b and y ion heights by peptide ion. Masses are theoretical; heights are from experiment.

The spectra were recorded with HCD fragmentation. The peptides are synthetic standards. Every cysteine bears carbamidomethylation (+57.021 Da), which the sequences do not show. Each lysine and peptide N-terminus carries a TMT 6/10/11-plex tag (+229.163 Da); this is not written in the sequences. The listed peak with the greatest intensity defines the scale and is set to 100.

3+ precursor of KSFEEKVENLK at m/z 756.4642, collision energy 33
376.276 94 y1+
475.789 14 b4++
489.360 35 y2+
540.310 9 b5++
587.428 47 b1+
594.889 95 y6++
603.403 66 y3+
659.411 90 y7++
674.460 13 b2+
718.939 87 b6++
723.932 54 y8++
732.445 95 y4+
768.474 97 b7++
797.466 18 y9++
821.529 8 b3+
831.514 38 y5+
832.995 100 b8++
840.982 65 y10++
890.016 57 b9++
946.558 49 b10++
950.571 38 b4+
1079.614 33 b5+

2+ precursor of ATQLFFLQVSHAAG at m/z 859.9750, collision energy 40
301.207 15 b1+
355.172 13 y4+
402.255 13 b2+
442.204 5 y5+
530.314 52 b3+
541.273 1 y6+
643.398 81 b4+
790.466 100 b5+
937.534 78 b6+
1050.619 32 b7+
1178.677 18 b8+
1277.745 4 b9+
1364.778 4 b10+

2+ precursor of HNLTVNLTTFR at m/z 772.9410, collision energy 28
175.119 33 y1+
367.229 100 b1+
481.272 33 b2+
594.356 33 b3+
951.526 33 y8+
1178.653 67 y10+

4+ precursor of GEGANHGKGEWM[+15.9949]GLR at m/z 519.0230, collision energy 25
398.201 33 b6++
472.585 33 y10+++
639.845 100 y9++
658.336 67 b5+

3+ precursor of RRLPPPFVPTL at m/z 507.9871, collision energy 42
132.102 13 y1+
233.150 20 y2+
330.202 18 y3+
376.758 2 b4++
386.271 3 b1+
425.285 18 b5++
429.271 1 y4+
473.811 52 b6++
542.372 3 b2+
547.345 100 b7++
596.879 18 b8++
645.406 2 b9++
655.456 4 b3+
946.615 1 b6+
1093.683 5 b7+

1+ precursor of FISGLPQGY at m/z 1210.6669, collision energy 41
182.081 5 y1+
367.161 1 y3+
377.239 100 b1+
464.214 4 y4+
490.323 44 b2+
577.355 66 b3+
634.376 65 b4+
747.460 6 b5+

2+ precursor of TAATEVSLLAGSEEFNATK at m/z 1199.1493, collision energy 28
331.218 19 b1+
376.276 56 y1+
402.255 25 b2+
473.292 34 b3+
477.323 31 y2+
548.361 29 y3+
574.340 24 b4+
662.403 25 y4+
703.382 68 b5+
802.451 79 b6+
809.472 24 y5+
889.483 46 b7+
938.514 21 y6+
1002.567 43 b8+
1115.651 76 b9+
1154.589 20 y8+
1186.688 79 b10+
1211.611 100 y9+
1243.710 15 b11+
1282.648 72 y10+
1330.742 6 b12+
1395.732 43 y11+
1508.816 13 y12+
1595.848 30 y13+
1694.916 6 y14+
1925.006 6 y16+

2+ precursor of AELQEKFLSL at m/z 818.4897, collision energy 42
132.102 1 y1+
219.134 5 y2+
301.207 52 b1+
430.250 100 b2+
543.334 41 b3+
579.350 44 b6++
652.884 27 b7++
671.393 39 b4+
709.426 8 b8++
752.942 4 b9++
800.435 35 b5+
836.544 11 y5+
965.587 6 y6+
1093.646 4 y7+
1206.729 3 y8+
1335.772 2 y9+

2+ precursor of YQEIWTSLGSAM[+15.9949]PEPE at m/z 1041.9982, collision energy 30
148.060 1 y1+
245.113 100 y2+
393.234 2 b1+
471.209 22 y4+
521.292 2 b2+
618.244 5 y5+
650.335 8 b3+
763.419 17 b4+
949.498 11 b5+
1050.546 10 b6+
1137.578 7 b7+
1250.662 5 b8+
1307.683 5 b9+
1394.715 4 b10+
1465.752 4 b11+
1612.788 5 b12+

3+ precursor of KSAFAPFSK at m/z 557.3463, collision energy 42
294.218 5 b1++
337.734 31 b2++
354.218 13 y4++
373.252 92 b3++
376.276 44 y1+
446.786 100 b4++
463.308 79 y2+
482.305 53 b5++
530.831 6 b6++
587.428 12 b1+
604.366 4 b7++
610.376 52 y3+
674.460 10 b2+
707.429 92 y4+
745.497 20 b3+
778.466 26 y5+
892.566 28 b4+
925.534 7 y6+
963.603 18 b5+
1083.604 4 y8+

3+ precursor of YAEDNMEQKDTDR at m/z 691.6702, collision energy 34
175.119 100 y1+
290.146 4 y2+
391.194 74 y3+
393.234 20 b1+
432.243 3 y5++
464.271 9 b2+
496.272 20 y6++
506.221 5 y4+
560.793 4 y7++
593.313 9 b3+
626.314 4 y8++
683.335 52 y9++
708.340 34 b4+
740.849 6 y10++
784.395 5 b9++
805.370 4 y11++
822.383 12 b5+
840.888 11 y12++
841.908 31 b10++
892.432 1 b11++
949.946 30 b12++
953.424 3 b6+
991.537 1 y6+
1082.466 4 b7+
1210.525 1 b8+

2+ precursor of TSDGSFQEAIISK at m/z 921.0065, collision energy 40
331.218 32 b1+
376.276 45 y1+
418.250 16 b2+
463.308 78 y2+
533.277 100 b3+
576.392 49 y3+
590.298 21 b4+
677.330 50 b5+
689.476 17 y4+
760.513 18 y5+
824.399 29 b6+
889.556 9 y6+
952.457 31 b7+
1017.614 3 y7+
1081.500 49 b8+
1152.537 38 b9+
1164.683 2 y8+
1265.621 12 b10+
1308.736 4 y10+
1378.705 3 b11+

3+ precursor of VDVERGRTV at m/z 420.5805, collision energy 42
118.086 4 y1+
219.134 5 y2+
294.682 5 y5++
329.239 21 b1+
359.204 30 y6++
375.235 2 y3+
408.738 13 y7++
414.742 3 b5++
432.257 12 y4+
443.253 6 b6++
444.266 100 b2+
466.251 6 y8++
543.334 12 b3+
672.377 6 b4+

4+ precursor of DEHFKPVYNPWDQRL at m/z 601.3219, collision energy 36
288.203 2 y2+
306.153 24 b3++
345.197 15 b1+
372.547 53 b5+++
379.687 11 b4++
404.897 10 b6+++
407.714 20 y6++
416.262 55 y3+
437.920 22 b7+++
474.240 22 b2+
492.275 5 b8+++
530.289 14 b9+++
531.289 27 y4+
558.316 100 b5++
562.640 4 b10+++
606.843 6 b6++
611.299 24 b3+
656.377 19 b7++
717.368 20 y5+
737.908 11 b8++
758.367 4 b4+
794.930 22 b9++
814.421 39 y6+
822.957 3 y11++
928.464 6 y7+
1091.527 4 y8+
1287.648 2 y10+